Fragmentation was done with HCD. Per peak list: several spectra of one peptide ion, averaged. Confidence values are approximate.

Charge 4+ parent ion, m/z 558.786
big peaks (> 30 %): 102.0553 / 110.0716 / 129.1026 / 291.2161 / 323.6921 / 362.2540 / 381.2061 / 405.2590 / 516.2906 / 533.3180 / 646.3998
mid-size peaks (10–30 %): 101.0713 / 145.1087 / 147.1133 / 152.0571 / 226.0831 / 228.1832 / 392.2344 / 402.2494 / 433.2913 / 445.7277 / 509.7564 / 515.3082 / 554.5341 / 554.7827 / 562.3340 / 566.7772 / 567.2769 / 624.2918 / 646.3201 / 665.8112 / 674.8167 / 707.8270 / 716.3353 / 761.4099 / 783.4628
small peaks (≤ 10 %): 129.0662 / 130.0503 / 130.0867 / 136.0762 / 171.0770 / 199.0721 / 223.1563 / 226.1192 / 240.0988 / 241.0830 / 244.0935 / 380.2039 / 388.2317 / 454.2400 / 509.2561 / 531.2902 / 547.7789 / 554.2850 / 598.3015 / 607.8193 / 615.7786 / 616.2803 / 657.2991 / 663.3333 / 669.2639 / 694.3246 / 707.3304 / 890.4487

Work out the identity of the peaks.
291.2161 -> y1 +K[iTRAQ4plex] | 405.2590 -> y2 +N | 533.3180 -> y3 +Q | 783.4628 -> y5 +HI | 392.2344 -> y5++ | 607.8193 -> y9++ | 323.6921 -> b3++ +[iTRAQ4plex]-K[iTRAQ4plex]ND | 761.4099 -> b4 +D | 381.2061 -> b4++ | 890.4487 -> b5 +E | 445.7277 -> b5++ | 509.7564 -> b6++ +Q | 566.7772 -> b7++ +N | 624.2918 -> b8++ +D | 674.8167 -> b9++ +T | 567.2769 -> b12+++ +THI | 388.2317 -> y2-NH3 | 515.3082 -> y3-H2O | 516.2906 -> y3-NH3 | 663.3333 -> y10-NH3++ | 615.7786 -> b8-NH3++ | 665.8112 -> b9-H2O++ | 716.3353 -> b10-H2O++ | 554.2850 -> precursor-H2O++++ | 554.5341 -> precursor-NH3++++ | 101.0713 -> immonium Q | 102.0553 -> immonium E | 110.0716 -> immonium H | 145.1087 -> intact tag | 554.7827 -> precursor-NH3++++ isotope | 616.2803 -> b8-NH3++ isotope

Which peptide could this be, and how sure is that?
  [iTRAQ4plex]-K[iTRAQ4plex]NDDEQNDTTHIQNK[iTRAQ4plex] (confident, 99%)

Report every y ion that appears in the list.
y1, y2, y3, y5 and y9.

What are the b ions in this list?
b3, b4, b5, b6, b7, b8, b9 and b12.